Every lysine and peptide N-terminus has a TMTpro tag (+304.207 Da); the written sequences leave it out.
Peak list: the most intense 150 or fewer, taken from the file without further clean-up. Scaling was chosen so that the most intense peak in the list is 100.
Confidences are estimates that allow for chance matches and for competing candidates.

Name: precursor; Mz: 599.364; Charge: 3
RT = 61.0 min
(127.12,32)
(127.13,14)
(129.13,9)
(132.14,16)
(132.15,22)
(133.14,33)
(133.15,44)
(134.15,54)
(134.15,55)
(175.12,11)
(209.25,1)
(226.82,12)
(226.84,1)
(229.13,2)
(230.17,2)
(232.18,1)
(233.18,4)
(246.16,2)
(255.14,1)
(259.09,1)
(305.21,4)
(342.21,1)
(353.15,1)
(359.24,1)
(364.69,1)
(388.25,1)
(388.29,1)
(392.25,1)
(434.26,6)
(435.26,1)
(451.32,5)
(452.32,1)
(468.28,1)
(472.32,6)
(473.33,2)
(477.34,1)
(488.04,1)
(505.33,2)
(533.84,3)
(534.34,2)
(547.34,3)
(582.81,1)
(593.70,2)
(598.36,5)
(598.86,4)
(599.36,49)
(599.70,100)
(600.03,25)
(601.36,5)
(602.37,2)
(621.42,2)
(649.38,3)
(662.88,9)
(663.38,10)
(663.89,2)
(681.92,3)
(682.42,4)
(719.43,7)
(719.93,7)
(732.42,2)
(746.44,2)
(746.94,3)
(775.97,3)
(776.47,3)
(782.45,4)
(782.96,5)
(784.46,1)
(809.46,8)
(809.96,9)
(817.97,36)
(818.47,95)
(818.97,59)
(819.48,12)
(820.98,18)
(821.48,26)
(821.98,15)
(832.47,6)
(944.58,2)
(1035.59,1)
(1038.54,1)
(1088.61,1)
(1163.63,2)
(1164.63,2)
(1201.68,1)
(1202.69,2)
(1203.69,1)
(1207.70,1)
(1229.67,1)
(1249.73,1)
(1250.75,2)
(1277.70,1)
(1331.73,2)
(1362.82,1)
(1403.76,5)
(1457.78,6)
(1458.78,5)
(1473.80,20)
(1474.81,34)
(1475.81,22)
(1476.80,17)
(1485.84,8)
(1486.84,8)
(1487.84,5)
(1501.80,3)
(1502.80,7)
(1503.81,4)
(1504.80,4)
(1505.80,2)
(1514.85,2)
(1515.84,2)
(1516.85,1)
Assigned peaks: 127.12 -> reporter ion, 127.13 -> reporter ion, 129.13 -> reporter ion, 132.14 -> reporter ion, 132.15 -> reporter ion, 133.14 -> reporter ion, 133.15 -> reporter ion, 134.15 -> reporter ion, 134.15 -> reporter ion, 175.12 -> y1, 229.13 -> y2-NH3, 246.16 -> y2, 305.21 -> tag ion, 342.21 -> y3-NH3, 359.24 -> y3, 434.26 -> b1, 435.26 -> b1 isotope, 472.32 -> y4, 473.33 -> y4 isotope, 533.84 -> b4++, 534.34 -> b4++ isotope, 547.34 -> b2, 599.36 -> prec+++, 599.70 -> prec+++ isotope, 600.03 -> prec+++ 2nd isotope, 601.36 -> y5, 602.37 -> y5 isotope, 662.88 -> b6++, 663.38 -> b6++ isotope, 663.89 -> b6++ 2nd isotope, 681.92 -> y9++, 682.42 -> y9++ isotope, 719.43 -> b7++, 719.93 -> b7++ isotope, 775.97 -> b8++, 776.47 -> b8++ isotope, 1249.73 -> y8, 1362.82 -> y9
Proposed sequence: ELSKEELLAR 0.90
Modifications: only the fixed ones
Calculated monoisotopic mass: 1795.0700 Da
From protein: ATP-dependent RNA helicase (deaD, Q6MN50)
Position in protein: 467-476
Taxon: Bdellovibrio bacteriovorus
Observed mass: 1795.070 Da

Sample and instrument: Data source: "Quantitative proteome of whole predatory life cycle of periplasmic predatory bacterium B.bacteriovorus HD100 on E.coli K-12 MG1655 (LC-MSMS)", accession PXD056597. Biological source: Bdellovibrio bacteriovorus HD100. The sample: strain: HD100 and K-12 MG1655; material: cell pellet; genotype: wild type; medium: Ca/HEPES buffer. The proteins underwent trypsin digestion. The measurements were made on Orbitrap Fusion Lumos.